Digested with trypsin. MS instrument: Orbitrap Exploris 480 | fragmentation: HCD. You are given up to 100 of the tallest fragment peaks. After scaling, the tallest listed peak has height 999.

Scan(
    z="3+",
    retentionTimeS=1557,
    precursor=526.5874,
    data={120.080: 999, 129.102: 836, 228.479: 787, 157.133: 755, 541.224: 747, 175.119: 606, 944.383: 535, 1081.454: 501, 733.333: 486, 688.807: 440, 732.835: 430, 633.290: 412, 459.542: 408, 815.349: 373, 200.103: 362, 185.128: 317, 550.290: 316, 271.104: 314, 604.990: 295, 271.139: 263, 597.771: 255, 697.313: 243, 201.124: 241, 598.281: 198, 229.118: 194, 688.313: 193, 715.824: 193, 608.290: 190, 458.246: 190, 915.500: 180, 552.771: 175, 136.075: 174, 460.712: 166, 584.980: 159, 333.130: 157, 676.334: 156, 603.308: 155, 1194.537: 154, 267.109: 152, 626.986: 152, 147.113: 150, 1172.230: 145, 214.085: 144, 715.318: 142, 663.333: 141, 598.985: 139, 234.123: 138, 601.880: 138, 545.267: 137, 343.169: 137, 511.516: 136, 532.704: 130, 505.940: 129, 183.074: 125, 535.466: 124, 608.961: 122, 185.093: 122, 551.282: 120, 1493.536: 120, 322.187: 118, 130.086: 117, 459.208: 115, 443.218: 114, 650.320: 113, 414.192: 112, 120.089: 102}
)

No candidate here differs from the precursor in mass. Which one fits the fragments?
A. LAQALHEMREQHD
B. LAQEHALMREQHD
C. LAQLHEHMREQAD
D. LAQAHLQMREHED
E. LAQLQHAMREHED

Option A, LAQALHEMREQHD. Per candidate, the matched b and y ions number 11 for A, 7 for B, 4 for C, 7 for D and 4 for E.

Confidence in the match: 99%
Annotation: y_2 (271.104), y_6 (815.349), y_7 (944.383), y_8 (1081.454), y_8++ (541.224), y_9 (1194.537), y_9++ (597.771), y_10++ (633.290), y_11++ (697.313), y_12++ (732.835), b_2 (185.128), y_8-NH3++ (532.704), y_11-H2O++ (688.313), y_11-NH3++ (688.807), a_2 (157.133), int AQA (271.139), int ALH (322.187), y_12++ M+1 (733.333)